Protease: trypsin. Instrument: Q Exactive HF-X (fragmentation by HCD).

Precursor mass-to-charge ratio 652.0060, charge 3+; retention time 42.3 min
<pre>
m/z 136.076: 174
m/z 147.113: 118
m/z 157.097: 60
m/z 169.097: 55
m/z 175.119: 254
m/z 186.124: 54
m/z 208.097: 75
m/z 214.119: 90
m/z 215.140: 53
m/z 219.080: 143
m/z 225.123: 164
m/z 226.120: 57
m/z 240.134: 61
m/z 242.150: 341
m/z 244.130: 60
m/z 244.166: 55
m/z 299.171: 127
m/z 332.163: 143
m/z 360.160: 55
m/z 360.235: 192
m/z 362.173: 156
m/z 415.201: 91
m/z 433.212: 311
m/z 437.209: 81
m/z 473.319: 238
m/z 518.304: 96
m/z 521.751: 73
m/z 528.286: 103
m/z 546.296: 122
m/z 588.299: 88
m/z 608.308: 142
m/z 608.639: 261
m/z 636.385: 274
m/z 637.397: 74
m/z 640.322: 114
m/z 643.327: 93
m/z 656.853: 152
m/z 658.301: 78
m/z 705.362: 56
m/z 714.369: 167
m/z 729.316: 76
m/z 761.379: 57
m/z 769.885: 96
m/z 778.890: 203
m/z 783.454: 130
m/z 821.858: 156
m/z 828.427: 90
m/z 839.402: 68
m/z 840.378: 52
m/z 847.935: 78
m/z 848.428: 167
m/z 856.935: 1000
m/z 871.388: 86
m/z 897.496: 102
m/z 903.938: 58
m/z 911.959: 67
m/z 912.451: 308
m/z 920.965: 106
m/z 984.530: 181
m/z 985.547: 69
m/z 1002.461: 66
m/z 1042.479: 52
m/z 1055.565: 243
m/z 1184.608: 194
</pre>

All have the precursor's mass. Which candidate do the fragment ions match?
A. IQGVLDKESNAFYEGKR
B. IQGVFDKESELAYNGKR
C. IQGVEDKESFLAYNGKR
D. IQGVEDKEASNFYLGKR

D fits best. The counts of b and y ions that match are 8 for A, 9 for B, 13 for C and 18 for D.

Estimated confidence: very high, 99%
Annotated peaks: 175.119 = y1; 360.235 = y3; 473.319 = y4; 636.385 = y5; 783.454 = y6; 897.496 = y7; 984.530 = y8; 1055.565 = y9; 528.286 = y9++; 1184.608 = y10; 656.853 = y11++; 714.369 = y12++; 778.890 = y13++; 828.427 = y14++; 856.935 = y15++; 920.965 = y16++; 242.150 = b2; 299.171 = b3; 705.362 = y12-H2O++; 769.885 = y13-H2O++; 847.935 = y15-H2O++; 848.428 = y15-NH3++; 911.959 = y16-H2O++; 912.451 = y16-NH3++; 225.123 = b2-NH3; 157.097 = internal GV; 186.124 = internal GK; 244.130 = internal DK; 136.076 = imm. Y